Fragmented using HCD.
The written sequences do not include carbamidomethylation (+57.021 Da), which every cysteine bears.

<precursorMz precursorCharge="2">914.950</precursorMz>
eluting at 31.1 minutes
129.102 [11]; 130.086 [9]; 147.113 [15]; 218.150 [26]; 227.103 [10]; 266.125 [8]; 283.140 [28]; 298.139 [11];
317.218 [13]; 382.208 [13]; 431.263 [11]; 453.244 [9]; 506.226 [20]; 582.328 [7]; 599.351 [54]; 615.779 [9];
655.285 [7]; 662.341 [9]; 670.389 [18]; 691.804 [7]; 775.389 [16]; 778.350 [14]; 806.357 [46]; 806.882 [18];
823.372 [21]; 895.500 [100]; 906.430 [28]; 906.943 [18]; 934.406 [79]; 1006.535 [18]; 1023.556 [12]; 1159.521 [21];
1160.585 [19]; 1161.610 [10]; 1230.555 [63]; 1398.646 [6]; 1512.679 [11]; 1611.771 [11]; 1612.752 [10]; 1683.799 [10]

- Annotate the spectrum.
  147.113 = y1 +K | 218.150 = y2 +A | 317.218 = y3 +V | 431.263 = y4 +N | 599.351 = y6 +PA | 670.389 = y7 +A | 895.500 = y9 +PQ | 1023.556 = y10 +Q | 662.341 = y12(2+) +YH | 775.389 = y14(2+) +PE | 506.226 = b5 | 806.357 = b7 +YH | 934.406 = b8 +Q | 1159.521 = b10 +PQ | 1230.555 = b11 +A | 615.779 = b11(2+) | 1398.646 = b13 +PA | 1512.679 = b14 +N | 1611.771 = b15 +V | 129.102 = y1-H2O | 130.086 = y1-NH3 | 582.328 = y6-NH3 | 1006.535 = y10-NH3 | 778.350 = a7 | 906.430 = p-NH3(2+) | 227.103 = internal-PE | 266.125 = internal-HQ | 283.140 = internal-PAN | 298.139 = internal-APE | 382.208 = internal-PANV | 453.244 = internal-PANVA | 655.285 = internal-PEYHQ

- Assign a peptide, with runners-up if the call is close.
  * [Gln->pyro-Glu]-QPAPEYHQPQAPANVAK (firm)

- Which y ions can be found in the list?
  y1, y2, y3, y4, y6, y7, y9, y10, y12 and y14.

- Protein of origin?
  Lysyl oxidase homolog 2 (LOXL2, Q9Y4K0), residues 39 to 55.